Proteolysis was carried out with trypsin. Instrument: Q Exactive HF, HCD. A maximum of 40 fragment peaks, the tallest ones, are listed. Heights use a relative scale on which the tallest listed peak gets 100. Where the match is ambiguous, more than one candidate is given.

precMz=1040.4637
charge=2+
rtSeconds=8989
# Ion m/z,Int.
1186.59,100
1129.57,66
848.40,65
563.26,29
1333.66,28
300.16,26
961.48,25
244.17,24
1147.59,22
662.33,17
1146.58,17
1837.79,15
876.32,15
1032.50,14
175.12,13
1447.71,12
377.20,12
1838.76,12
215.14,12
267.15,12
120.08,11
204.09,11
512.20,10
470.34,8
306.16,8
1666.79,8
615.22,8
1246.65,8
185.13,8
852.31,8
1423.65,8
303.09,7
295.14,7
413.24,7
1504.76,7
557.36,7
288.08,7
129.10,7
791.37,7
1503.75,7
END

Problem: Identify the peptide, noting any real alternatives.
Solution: ELGDDCNFGPALGEVGEAMR (confidence 99%)

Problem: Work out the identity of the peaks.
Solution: 175.12 y1; 306.16 y2; 377.20 y3; 563.26 y5; 662.33 y6; 791.37 y7; 848.40 y8; 961.48 y9; 1129.57 y11; 1186.59 y12; 1333.66 y13; 1447.71 y14; 1837.79 y18; 300.16 b3; 512.20 b5-H2O; 615.22 b6-H2O; 876.32 b8-H2O; 215.14 a2; 185.13 internal-AL; 288.08 internal-GDD; 120.08 Imm-F

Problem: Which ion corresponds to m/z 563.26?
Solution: m/z: 563.26 | Ion: y5 | Description: the last 5 residues (GEAMR), charge 1+

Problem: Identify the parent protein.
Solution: Endophilin-A1 (SH3GL2, Q99962), residues 103 to 122.

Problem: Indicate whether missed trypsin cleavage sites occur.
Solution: Count: 0.